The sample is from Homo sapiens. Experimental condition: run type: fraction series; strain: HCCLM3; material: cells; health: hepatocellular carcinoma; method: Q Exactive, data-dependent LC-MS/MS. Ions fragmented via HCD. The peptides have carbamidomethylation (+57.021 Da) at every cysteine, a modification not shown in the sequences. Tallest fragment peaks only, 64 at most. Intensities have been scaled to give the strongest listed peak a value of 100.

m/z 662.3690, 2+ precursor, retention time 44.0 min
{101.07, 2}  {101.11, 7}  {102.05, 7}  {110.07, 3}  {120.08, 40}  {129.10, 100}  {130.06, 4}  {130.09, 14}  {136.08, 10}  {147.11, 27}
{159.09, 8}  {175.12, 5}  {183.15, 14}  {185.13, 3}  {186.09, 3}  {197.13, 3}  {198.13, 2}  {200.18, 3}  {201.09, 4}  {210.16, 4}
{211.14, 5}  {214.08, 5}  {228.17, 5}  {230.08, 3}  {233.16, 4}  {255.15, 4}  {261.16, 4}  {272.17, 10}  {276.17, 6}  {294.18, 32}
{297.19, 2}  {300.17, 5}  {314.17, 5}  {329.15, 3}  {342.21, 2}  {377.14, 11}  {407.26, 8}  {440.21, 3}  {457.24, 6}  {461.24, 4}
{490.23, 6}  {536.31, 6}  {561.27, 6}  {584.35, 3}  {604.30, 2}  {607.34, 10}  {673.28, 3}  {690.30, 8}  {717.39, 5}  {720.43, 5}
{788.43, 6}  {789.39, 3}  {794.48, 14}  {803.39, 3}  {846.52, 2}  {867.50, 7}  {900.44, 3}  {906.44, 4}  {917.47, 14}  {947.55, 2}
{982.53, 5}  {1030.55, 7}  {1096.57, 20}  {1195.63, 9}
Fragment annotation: y1+ = 147.11; y2+ = 294.18; y3+ = 407.26; y4+ = 536.31; y5+ = 607.34; y6+ = 720.43; y7+ = 867.50; y8+ = 982.53; y9+ = 1096.57; y10+ = 1195.63; b2+ = 228.17; b3+ = 342.21; b4+ = 457.24; b5+ = 604.30; b6+ = 717.39; b7+ = 788.43; b8+ = 917.47; b9+ = 1030.55; y1-H2O+ = 129.10; y1-NH3+ = 130.09; y2-H2O+ = 276.17; b2-H2O+ = 210.16; b2-NH3+ = 211.14; b4-NH3+ = 440.21; b8-NH3+ = 900.44; a1+ = 101.11; a2+ = 200.18; internal LA = 185.13; internal AE = 201.09; internal ND = 230.08; internal FL-CO = 233.16; internal FL = 261.16; internal LAE = 314.17; internal VND = 329.15; internal NDF = 377.14; internal FLAE = 461.24; internal NDFL = 490.23; E immonium = 102.05; F immonium = 120.08
Best hit: KVNDFLAEIFK
Conf.: firm
Molecular formula: C63H98N14O17 | Error: +0.0 ppm | Bond coverage: 10 of 10 | Protein's organism: Homo sapiens | Neutral mass: 1322.723 Da